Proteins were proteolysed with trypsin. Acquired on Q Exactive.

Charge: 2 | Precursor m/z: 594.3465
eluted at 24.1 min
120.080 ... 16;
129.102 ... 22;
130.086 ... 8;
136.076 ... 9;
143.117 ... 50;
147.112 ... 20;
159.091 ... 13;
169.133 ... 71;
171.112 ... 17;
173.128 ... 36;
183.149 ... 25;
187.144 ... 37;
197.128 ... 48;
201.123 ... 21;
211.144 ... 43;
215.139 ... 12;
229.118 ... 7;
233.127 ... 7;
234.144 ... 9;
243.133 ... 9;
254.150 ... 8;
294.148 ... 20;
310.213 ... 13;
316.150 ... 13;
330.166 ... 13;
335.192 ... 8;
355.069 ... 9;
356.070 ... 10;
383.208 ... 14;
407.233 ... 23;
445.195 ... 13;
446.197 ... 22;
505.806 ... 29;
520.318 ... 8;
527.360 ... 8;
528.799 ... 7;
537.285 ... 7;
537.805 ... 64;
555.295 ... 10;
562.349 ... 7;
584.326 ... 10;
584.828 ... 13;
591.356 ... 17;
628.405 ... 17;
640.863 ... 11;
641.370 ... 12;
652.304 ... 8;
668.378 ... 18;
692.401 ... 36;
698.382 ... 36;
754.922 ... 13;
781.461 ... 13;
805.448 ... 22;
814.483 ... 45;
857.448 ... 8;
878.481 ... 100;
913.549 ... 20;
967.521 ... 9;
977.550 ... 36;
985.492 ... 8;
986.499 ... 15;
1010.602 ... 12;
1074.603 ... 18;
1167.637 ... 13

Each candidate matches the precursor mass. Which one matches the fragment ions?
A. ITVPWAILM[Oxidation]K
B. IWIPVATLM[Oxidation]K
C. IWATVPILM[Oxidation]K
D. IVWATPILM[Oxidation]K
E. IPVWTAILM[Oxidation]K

(E)
b and y ions matched to peaks: 10 for A, 6 for B, 8 for C, 8 for D and 14 for E.

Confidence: near certain
Assigned peaks: {"y(1)-H2O+": 129.102, "y(1)-NH3+": 130.086, "y(1)+": 147.112, "immonium W": 159.091, "a(2)+": 183.149, "b(2)+": 211.144, "y(2)+": 294.148, "b(3)+": 310.213, "internal-PVW": 383.208, "y(3)+": 407.233, "y(9)-CH4SO++": 505.806, "y(4)+": 520.318, "y(9)-H2O++": 528.799, "y(9)++": 537.805, "internal-PVWTA": 555.295, "precursor-CH4SO++": 562.349, "y(5)+": 591.356, "y(6)-CH4SO+": 628.405, "b(6)+": 668.378, "y(6)+": 692.401, "b(7)+": 781.461, "y(7)-CH4SO+": 814.483, "y(7)+": 878.481, "y(8)-CH4SO+": 913.549, "y(8)+": 977.550, "y(9)-CH4SO+": 1010.602, "y(9)+": 1074.603}